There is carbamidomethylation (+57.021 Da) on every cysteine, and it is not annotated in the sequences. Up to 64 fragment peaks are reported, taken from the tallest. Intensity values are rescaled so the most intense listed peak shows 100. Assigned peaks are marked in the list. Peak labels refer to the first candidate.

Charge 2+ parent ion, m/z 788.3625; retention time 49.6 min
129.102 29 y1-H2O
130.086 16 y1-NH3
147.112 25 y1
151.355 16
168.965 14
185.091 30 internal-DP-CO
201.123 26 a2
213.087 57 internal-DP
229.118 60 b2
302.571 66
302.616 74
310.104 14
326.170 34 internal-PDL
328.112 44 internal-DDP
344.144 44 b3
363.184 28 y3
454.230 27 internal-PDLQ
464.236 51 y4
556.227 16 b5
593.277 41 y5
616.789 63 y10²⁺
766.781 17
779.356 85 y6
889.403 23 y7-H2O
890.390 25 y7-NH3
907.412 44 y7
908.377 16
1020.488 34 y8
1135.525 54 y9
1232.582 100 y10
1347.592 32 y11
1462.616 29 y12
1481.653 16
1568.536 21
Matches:
* IDDPDLQWETSEK | 0.99
PTMs: none | Chemical formula: C68H102N16O27 | Monoisotopic mass: 1574.7100 Da | Share of listed intensity explained: 80% | Backbone bonds with an ion: 11 of 12 | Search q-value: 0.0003 | Protein: Uncharacterized protein (ASPBRDRAFT_191808, A0A1L9UV60)

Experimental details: This one is from Aspergillus brasiliensis CBS 101740. Sample details: strain: CBS 101740; material: conidia; treatment: untreated control; dose: 0 J/cm2. Proteins were subjected to digestion with trypsin. Analysis was carried out on Q Exactive HF.